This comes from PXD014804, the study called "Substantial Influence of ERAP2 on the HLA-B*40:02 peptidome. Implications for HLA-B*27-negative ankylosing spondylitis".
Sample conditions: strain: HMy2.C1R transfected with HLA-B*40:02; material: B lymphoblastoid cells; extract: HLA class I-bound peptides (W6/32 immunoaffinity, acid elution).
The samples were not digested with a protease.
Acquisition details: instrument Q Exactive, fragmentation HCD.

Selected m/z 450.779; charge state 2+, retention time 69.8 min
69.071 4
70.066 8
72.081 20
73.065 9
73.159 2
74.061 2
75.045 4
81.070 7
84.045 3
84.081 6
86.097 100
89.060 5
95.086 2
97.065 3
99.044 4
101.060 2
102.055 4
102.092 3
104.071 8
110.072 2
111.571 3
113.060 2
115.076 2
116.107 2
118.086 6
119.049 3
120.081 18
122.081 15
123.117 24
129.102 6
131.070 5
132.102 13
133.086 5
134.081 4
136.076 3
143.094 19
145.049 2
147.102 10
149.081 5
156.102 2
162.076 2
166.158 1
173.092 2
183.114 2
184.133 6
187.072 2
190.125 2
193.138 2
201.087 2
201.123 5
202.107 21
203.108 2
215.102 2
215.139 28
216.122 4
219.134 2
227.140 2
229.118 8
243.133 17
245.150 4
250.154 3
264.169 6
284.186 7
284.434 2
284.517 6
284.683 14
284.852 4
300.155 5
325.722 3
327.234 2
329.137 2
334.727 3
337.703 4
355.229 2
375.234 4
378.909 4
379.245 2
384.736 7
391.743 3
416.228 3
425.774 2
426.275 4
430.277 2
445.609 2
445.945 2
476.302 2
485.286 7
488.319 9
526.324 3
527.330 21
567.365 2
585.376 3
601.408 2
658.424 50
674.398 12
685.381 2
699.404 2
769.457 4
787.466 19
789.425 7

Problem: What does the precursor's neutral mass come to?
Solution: 899.543 Da, obtained as 2 × (m/z − 1.00728).

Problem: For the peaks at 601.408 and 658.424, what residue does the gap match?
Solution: The residue mass of glycine (G) is 57.021, which matches the gap of 57.016.

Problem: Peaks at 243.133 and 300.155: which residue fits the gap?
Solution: Subtraction gives 57.022, which matches the residue mass of glycine (G) (57.021).

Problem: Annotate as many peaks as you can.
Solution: 84.045 [imm(E-H2O)]; 86.097 [imm(L/I)]; 102.055 [imm(E)]; 132.102 [y1]; 201.123 [y2-H2O]; 215.139 [a2]; 219.134 [y2]; 243.133 [b2]; 300.155 [b3]; 375.234 [y3]; 488.319 [y4]; 526.324 [b5]; 601.408 [y5]; 658.424 [y6]; 769.457 [b7]; 787.466 [y7]

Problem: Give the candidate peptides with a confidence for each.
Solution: IEGIIRSL, good, 90%; alternatively LEGIITRV, speculative, 5%
Different peptides fit this precursor.